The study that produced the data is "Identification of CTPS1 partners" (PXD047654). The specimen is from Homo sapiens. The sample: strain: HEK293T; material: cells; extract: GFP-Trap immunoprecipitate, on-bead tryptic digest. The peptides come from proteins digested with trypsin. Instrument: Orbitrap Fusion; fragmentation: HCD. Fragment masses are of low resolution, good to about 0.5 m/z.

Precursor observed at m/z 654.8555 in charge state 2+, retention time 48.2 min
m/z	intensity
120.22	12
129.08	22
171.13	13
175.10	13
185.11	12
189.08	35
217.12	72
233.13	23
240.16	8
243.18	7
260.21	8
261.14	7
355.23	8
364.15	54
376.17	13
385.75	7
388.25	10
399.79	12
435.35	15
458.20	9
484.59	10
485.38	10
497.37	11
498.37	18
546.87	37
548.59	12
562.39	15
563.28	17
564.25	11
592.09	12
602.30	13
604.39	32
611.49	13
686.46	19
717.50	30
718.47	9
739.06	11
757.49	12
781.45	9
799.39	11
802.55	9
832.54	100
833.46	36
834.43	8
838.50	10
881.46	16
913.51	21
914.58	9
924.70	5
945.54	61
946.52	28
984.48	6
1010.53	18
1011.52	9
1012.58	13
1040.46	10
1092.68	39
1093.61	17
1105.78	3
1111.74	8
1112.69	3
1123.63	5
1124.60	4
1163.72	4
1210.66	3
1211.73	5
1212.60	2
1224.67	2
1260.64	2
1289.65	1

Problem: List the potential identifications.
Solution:
1. SEFIDLSEKIK - confident, 99%

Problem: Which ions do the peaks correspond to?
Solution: 832.54 is y7 | 217.12 is b2 | 945.54 is y8 | 364.15 is b3 | 1092.68 is y9 | 546.87 is y9++ | 833.46 is y7 isotope | 189.08 is a2 | 604.39 is y5 | 717.50 is y6 | 946.52 is y8 isotope | 129.08 is y1-H2O | 1093.61 is y9 isotope | 611.49 is y10++ | 120.22 is imm. F | 388.25 is y3 | 718.47 is y6 isotope | 260.21 is y2 | 243.18 is y2-NH3

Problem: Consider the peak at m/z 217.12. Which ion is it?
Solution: m/z 217.12 is identified as b2, representing the first 2 residues (SE), charge 1+.